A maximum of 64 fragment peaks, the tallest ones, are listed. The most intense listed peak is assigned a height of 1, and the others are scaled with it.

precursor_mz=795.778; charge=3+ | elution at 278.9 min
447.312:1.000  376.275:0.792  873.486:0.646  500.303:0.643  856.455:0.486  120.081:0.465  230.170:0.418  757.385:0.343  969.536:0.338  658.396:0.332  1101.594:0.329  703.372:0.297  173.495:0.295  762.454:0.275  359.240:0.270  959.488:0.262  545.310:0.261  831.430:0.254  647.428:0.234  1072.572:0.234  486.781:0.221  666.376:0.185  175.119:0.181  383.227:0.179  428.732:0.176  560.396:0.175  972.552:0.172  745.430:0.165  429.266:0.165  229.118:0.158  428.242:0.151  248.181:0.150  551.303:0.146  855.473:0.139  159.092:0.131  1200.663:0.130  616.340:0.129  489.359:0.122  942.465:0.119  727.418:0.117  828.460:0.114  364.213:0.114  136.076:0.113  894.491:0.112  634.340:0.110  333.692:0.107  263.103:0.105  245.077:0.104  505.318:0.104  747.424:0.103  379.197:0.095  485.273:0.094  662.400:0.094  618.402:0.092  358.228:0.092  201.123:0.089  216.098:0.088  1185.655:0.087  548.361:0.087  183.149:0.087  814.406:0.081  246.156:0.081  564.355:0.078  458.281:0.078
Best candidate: [TMT6plex]-VESLSQVEVILQQSAADIAR
Confidence in the match: 99%
Next best: -
Modifications: a TMT 6/10/11-plex tag on the N-terminus; Molecular formula: C100[13C]4H178N27[15N]O35; Monoisotopic mass: 2384.3114 Da; Share of listed intensity explained: 39%; Bonds covered: 16 of 19; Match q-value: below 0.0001; Precursor neutral mass: 2384.312 Da
Peak assignments: 175.119 -> y1; 230.170 -> cleaved tag; 246.156 -> y2; 359.240 -> y3; 458.281 -> b2; 545.310 -> b3; 616.340 -> y6; 658.396 -> b4; 703.372 -> y7; 727.418 -> b5-H2O; 745.430 -> b5; 814.406 -> y8-NH3; 831.430 -> y8; 855.473 -> b6-H2O; 856.455 -> b6-NH3; 873.486 -> b6; 942.465 -> y9-NH3; 959.488 -> y9; 972.552 -> b7; 1072.572 -> y10; 1101.594 -> b8; 1185.655 -> y11; 1200.663 -> b9
Probably mixed in: [TMT6plex]-QAAPC[Carbamidomethyl]VLFFDELDSIAK[TMT6plex]/3 at m/z 794.76, with 376.275 -> y1; 429.266 -> b2; 447.312 -> y2; 500.303 -> b3; 560.396 -> y3; 647.428 -> y4; 757.385 -> b5; 762.454 -> y5; 969.536 -> b7

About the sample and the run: The sample derives from Sus scrofa domesticus. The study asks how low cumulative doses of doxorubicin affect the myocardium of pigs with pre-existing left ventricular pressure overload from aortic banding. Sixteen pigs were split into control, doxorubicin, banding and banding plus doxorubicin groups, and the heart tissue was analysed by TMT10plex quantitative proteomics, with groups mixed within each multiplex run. Experimental condition: strain: Large White; material: myocardial tissue. The protease used was trypsin. Which instrument and fragmentation? Orbitrap Fusion and HCD.